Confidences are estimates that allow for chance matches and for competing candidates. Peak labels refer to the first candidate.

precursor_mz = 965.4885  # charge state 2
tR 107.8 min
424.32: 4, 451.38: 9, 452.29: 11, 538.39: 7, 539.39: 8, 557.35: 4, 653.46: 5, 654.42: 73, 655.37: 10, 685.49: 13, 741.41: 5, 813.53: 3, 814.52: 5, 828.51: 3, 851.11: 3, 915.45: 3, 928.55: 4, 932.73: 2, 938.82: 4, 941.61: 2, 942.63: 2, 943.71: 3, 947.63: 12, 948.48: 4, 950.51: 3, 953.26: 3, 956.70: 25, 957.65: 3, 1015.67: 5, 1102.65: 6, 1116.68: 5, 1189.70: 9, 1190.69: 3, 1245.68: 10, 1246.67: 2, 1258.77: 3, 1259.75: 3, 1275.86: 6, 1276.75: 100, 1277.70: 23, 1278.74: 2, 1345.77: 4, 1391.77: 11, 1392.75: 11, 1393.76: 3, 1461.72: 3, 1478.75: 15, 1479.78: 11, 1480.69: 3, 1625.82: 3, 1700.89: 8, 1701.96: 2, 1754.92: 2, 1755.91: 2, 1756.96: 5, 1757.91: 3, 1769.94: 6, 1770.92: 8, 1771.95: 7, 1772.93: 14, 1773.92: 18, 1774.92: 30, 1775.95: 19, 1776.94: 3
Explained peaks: 451.38 y1, 538.39 y2, 685.49 y3, 814.52 y4, 928.55 y5, 1015.67 y6, 1102.65 y7, 1189.70 y8, 1276.75 y9, 1391.77 y10, 1478.75 y11, 452.29 b1, 539.39 b2, 654.42 b3, 741.41 b4, 828.51 b5, 915.45 b6, 1116.68 b8, 1245.68 b9, 1479.78 b11, 1258.77 y9-H2O, 424.32 a1, 956.70 p-H2O 2+, 655.37 b3 13C, 1190.69 y8 13C, 1246.67 b9 13C, 1277.70 y9 13C, 1480.69 b11 13C
Best match: (tmtpro)-FSN(deam)SSSSNEFSK(tmtpro)
Conf.: probable
Calculated monoisotopic mass: 1928.9613 Da
Mass error: +0.6 ppm
Matched intensity: 64%
Protein's organism: Homo sapiens
Observed mass: 1928.962 Da

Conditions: The origin of the sample is Homo sapiens. The proteins underwent trypsin digestion. Tandem mass spectra were obtained on Orbitrap Fusion by means of CID fragmentation. Low-resolution MS/MS; allow 0.5 m/z on fragment masses.